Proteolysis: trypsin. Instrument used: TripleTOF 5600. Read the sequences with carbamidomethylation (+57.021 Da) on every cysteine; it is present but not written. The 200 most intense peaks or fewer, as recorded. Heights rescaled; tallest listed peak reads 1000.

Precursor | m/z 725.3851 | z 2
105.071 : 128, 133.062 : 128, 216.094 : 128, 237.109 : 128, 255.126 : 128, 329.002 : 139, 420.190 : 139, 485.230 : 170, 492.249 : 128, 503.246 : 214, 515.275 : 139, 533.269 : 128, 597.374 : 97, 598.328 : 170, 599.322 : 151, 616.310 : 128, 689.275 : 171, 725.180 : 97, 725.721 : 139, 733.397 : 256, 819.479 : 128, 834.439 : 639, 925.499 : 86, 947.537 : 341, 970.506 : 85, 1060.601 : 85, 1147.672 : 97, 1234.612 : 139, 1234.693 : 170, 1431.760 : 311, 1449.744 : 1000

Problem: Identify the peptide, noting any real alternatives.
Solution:
#1 TNSSLLTSILTYH (confidence 99%)

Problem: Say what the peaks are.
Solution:
mz,ion
216.094,b2
420.190,y3
485.230,b5-H2O
503.246,b5
533.269,y4
598.328,b6-H2O
733.397,y6
834.439,y7
947.537,y8
1060.601,y9
1234.693,y11

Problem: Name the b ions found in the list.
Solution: b2 and b5.

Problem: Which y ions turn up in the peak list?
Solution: y3, y4, y6, y7, y8, y9 and y11.

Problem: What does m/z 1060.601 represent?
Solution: What appears at m/z 1060.601 is y9, namely the last 9 residues (LLTSILTYH), charge 1+.

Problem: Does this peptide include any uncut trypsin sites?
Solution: It has none.